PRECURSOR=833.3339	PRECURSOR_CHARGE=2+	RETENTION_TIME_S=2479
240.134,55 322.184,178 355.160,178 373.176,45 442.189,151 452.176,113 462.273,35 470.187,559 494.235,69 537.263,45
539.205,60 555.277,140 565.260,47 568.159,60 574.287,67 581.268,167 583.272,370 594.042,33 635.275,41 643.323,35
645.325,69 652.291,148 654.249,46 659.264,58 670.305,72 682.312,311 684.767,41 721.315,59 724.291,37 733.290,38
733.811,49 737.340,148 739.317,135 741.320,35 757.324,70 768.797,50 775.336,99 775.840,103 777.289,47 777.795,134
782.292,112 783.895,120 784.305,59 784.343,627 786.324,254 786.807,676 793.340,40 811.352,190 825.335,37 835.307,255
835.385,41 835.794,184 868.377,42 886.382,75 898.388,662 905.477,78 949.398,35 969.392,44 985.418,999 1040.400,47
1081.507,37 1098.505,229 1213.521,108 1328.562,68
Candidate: S[+79.9663]LGDDISSETSGDFR (prob. 0.99)
Formula: C64H101N18O32P
Calculated mass: 1664.6567 Da
Precursor error: -2.1 ppm
Share of listed intensity explained: 56%
Bond coverage: 10 of 14
Protein match: Annexin A3 (ANXA3, P12429)
Protein positions: 139-153
Measured neutral mass: 1664.653 Da
Order not fixed by the main ion series: S1-G3, G12-D13, F14-R15
Peak identities:
mz,ion
322.18,y2 +FR
494.24,y4 +GD
581.27,y5 +S
682.31,y6 +T
811.35,y7 +E
898.39,y8 +S
985.42,y9 +S
1098.51,y10 +I
1213.52,y11 +D
1328.56,y12 +D
568.16,b5
793.34,y7-18
741.32,y14-17^2+
240.13,b3-98
355.16,b4-98
470.19,b5-98
583.27,b6-98
670.31,b7-98
757.32,b8-98
886.38,b9-98
784.34,precursor-98^2+

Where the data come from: The biological material was derived from Homo sapiens. The enzyme used for digestion was trypsin. Acquisition instrument: autoflex.